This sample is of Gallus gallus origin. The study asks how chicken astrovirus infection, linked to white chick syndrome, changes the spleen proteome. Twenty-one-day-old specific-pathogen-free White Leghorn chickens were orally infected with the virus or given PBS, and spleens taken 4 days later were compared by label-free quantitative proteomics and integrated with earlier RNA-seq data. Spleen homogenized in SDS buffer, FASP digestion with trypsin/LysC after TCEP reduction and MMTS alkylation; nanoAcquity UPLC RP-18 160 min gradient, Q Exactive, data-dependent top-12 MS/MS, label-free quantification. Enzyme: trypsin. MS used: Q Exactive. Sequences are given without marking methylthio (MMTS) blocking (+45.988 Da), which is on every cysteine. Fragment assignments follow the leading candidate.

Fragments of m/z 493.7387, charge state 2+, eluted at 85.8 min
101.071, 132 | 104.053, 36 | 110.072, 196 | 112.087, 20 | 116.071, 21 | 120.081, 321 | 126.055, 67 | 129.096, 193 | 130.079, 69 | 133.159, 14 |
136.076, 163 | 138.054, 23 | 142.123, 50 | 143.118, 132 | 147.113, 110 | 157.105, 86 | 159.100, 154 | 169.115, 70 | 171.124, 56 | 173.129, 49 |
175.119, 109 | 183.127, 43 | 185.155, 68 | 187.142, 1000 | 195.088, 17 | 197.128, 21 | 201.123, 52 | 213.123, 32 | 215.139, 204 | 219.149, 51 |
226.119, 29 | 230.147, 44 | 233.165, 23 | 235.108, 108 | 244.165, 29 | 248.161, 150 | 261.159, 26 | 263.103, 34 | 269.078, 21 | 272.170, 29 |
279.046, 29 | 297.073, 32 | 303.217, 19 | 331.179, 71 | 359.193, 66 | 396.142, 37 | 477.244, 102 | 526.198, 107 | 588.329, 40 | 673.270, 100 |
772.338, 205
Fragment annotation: y1 +K 147.113 | y2 +T 248.161 | y4 +CE 526.198 | y5 +F 673.270 | y6 +V 772.338 | b2 +TI 215.139 | y3-18 359.193 | b2-18 197.128 | a2 187.142 | internal-FC-28 269.078 | internal-CE 279.046 | internal-FC 297.073 | internal-VFC 396.142 | F immonium 120.081
Likeliest peptide: TIVFCETK (confidence 0.99)
Modified residues: only the fixed ones; Formula: C43H71N9O13S2; Calculated mass: 985.4613 Da; Intensity explained: 49%; Cleavages seen: 5 of 7; Precursor neutral mass: 985.463 Da; Order taken from the database: T1-I2, C5-E6